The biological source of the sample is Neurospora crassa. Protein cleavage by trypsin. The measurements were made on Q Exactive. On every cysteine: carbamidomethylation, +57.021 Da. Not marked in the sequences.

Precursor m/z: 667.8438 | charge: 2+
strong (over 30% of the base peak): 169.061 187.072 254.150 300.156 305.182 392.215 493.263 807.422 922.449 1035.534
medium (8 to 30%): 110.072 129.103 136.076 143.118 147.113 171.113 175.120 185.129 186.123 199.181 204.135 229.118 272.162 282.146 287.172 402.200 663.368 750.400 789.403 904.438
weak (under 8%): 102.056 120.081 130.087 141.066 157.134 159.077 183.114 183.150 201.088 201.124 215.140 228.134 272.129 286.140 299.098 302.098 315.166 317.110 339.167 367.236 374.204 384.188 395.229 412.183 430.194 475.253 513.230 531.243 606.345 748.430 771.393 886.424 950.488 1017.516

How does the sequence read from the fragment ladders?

Precursor m/z 667.8438, charge 2+, neutral mass 1333.673 Da.

From the C-terminus, the y series, with water plus one proton (19.018) as its origin:
y1 147.113: +128.095 = K
y2 204.135: +57.022 = G
y3 305.182: +101.047 = T
y4 392.215: +87.033 = S
y5 493.263: +101.048 = T
y6 606.345: +113.082 = L/I
y7 663.368: +57.023 = G
y8 750.400: +87.032 = S
y9 807.422: +57.022 = G
y10 922.449: +115.027 = D
y11 1035.534: +113.085 = L/I
Delta (MH+ - last y): 299.15 = a gap that could be L/I + W

The b-ion series, read from the N-terminus, with a start of 1.007 (one proton):
b? 187.072: +186.065 = a gap that could be W, or A + D, or E + G
b? 300.156: +113.084 = L/I

Result: (186.065 Da)LLDGSGLTSTGK, incomplete where a mass is shown. I and L are not distinguished.

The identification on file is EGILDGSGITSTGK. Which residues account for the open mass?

The gap of 186.065 is EG, calculated 186.064.
The peptide's calculated mass is 1333.673 Da.

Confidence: 99%
Fragment assignments: [(102.056, "a1"), (129.103, "y1-H2O"), (130.087, "y1-NH3"), (143.118, "int. GI-CO"), (147.113, "y1"), (159.077, "a2"), (169.061, "b2-H2O"), (171.113, "int. GI"), (186.123, "y2-H2O"), (187.072, "b2"), (201.124, "int. LD-CO"), (204.135, "y2"), (215.140, "int. IT"), (229.118, "int. LD"), (272.162, "a3"), (282.146, "b3-H2O"), (286.140, "int. LDG"), (287.172, "y3-H2O"), (300.156, "b3"), (305.182, "y3"), (315.166, "int. GSGI"), (317.110, "int. DGSG"), (374.204, "y4-H2O"), (392.215, "y4"), (395.229, "b4-H2O"), (475.253, "y5-H2O"), (493.263, "y5"), (606.345, "y6"), (663.368, "y7"), (750.400, "y8"), (807.422, "y9"), (904.438, "y10-H2O"), (922.449, "y10"), (1017.516, "y11-H2O"), (1035.534, "y11")]